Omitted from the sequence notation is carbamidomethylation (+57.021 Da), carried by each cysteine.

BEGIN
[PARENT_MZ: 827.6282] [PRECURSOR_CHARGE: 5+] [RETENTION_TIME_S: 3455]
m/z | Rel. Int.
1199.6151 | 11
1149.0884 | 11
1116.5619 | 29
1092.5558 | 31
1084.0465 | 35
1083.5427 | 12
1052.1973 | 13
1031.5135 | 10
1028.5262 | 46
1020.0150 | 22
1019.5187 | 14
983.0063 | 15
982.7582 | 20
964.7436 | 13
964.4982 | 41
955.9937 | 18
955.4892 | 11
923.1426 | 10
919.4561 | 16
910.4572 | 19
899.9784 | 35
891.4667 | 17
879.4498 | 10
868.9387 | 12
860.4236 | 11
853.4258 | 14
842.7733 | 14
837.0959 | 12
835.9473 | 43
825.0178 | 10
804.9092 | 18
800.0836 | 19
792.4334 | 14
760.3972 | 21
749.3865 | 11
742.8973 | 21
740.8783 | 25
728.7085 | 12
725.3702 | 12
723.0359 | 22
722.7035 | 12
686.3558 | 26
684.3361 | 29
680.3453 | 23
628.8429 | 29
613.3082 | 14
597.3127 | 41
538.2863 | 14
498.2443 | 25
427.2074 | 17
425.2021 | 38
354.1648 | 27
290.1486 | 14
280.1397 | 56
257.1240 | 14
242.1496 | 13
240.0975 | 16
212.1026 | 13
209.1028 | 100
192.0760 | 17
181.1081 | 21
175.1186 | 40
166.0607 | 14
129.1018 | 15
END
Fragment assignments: 175.1186 = y1 | 181.1081 = a2 | 209.1028 = b2 | 242.1496 = int(LQ) | 257.1240 = int(QQ) | 280.1397 = b3 | 290.1486 = int(AFA) | 427.2074 = b4 | 498.2443 = b5 | 597.3127 = b6 | 613.3082 = b16+++ | 628.8429 = y11++ | 684.3361 = b12++ | 686.3558 = y12++ | 725.3702 = b7 | 728.7085 = y19+++ | 740.8783 = b13++ | 742.8973 = y13++ | 792.4334 = y14++ | 800.0836 = y21+++ | 804.9092 = b14++ | 835.9473 = y15++ | 842.7733 = y22+++ | 853.4258 = b8 | 860.4236 = b15-NH3++ | 868.9387 = b15++ | 891.4667 = y16-NH3++ | 899.9784 = y16++ | 910.4572 = b16-H2O++ | 919.4561 = b16++ | 923.1426 = y24+++ | 955.4892 = y17-H2O++ | 955.9937 = y17-H2O++ M+1 | 964.4982 = y17++ | 1019.5187 = y18-H2O++ | 1020.0150 = y18-NH3++ | 1028.5262 = y18++ | 1031.5135 = b18-NH3++ | 1083.5427 = y19-H2O++ | 1084.0465 = y19-NH3++ | 1092.5558 = y19++ | 1149.0884 = y20++ | 1199.6151 = y21++
Peptide: AHAFAVQQKEQELQQTLQQEQSVLDQLRGEAEAARR
Probability: 99%
Molecular formula: C174H285N57O60
Cleavages seen: 22 of 35
Source protein: Plectin (PLEC, Q15149)
Position in protein: 2190-2225
Precursor neutral mass: 4133.105 Da
Order taken from the database: A1-H2, K9-E12, Q26-R35

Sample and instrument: Organism(s): Homo sapiens. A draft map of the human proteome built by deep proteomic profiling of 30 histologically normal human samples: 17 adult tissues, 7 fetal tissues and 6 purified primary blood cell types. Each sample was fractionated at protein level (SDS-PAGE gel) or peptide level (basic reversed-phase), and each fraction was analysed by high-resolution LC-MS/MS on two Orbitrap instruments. Recorded for this sample: clinical group: histologically normal; time: fetal; material: testis; extract: basic reversed-phase peptide fractionation; method: basic reversed-phase fractionation, LTQ Orbitrap Elite; fraction: 07. The sample was digested using trypsin. Fragmentation type: HCD.